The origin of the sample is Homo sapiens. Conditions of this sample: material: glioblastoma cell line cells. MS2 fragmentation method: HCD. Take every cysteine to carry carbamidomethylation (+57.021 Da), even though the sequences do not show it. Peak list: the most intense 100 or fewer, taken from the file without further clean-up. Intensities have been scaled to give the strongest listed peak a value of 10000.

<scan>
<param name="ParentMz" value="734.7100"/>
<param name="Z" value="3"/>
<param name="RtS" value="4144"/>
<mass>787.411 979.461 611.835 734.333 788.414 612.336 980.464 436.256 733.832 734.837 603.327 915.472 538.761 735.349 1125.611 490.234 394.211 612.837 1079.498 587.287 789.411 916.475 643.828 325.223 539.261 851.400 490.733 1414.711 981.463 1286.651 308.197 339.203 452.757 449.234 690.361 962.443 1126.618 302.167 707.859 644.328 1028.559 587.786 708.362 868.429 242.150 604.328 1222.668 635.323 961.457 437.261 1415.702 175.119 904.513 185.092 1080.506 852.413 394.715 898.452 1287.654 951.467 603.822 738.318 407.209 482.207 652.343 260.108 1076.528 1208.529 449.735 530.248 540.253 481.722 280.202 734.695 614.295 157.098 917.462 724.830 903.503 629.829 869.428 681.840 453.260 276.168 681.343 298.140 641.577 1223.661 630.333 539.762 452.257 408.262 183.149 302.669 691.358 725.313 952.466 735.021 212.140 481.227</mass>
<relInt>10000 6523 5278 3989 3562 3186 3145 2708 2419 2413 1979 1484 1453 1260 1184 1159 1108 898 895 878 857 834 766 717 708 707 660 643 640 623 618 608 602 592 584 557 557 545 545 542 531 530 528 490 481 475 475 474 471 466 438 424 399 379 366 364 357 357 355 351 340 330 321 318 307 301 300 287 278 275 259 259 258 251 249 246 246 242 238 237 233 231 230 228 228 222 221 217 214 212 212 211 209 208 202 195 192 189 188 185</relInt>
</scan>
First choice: LQQQHSEQPPLQPSPVMTR isolated at M+1 (highly likely)
Theoretical neutral mass: 2200.1059 Da
Explained intensity: 76%
Bond coverage: 13 of 18
Neutral mass: 2201.108 Da (M+1 peak)
Assignments: 175.119 (y1), 276.168 (y2), 407.209 (y3), 603.327 (y5), 302.167 (y5(2+)), 690.361 (y6), 787.411 (y7), 394.211 (y7(2+)), 915.472 (y8), 1028.559 (y9), 1125.611 (y10), 1222.668 (y11), 611.835 (y11(2+)), 242.150 (b2), 635.323 (b5), 851.400 (b7), 979.461 (b8), 490.234 (b8(2+)), 538.761 (b9(2+)), 587.287 (b10(2+)), 1286.651 (b11), 643.828 (b11(2+)), 1414.711 (b12), 707.859 (b12(2+)), 898.452 (y8-NH3), 449.234 (y8-H2O(2+)), 961.457 (b8-H2O), 962.443 (b8-NH3), 481.227 (b8-H2O(2+)), 481.722 (b8-NH3(2+)), 530.248 (b9-NH3(2+)), 951.467 (a8), 157.098 (PS-CO internal), 185.092 (PS internal), 308.197 (PPL internal), 339.203 (PLQ internal), 436.256 (QPPL internal), 302.669 (y5(2+)+i), 394.715 (y7(2+)+i), 437.261 (QPPL internal+i), 449.735 (y8-H2O(2+)+i), 490.733 (b8(2+)+i), 539.261 (b9(2+)+i), 539.762 (b9(2+)+2i), 587.786 (b10(2+)+i), 604.328 (y5+i), 612.336 (y11(2+)+i), 612.837 (y11(2+)+2i), 644.328 (b11(2+)+i), 708.362 (b12(2+)+i), 788.414 (y7+i), 789.411 (y7+2i), 916.475 (y8+i), 952.466 (a8+i), 980.464 (b8+i), 981.463 (b8+2i), 1126.618 (y10+i), 1223.661 (y11+i), 1287.654 (b11+i), 1415.702 (b12+i)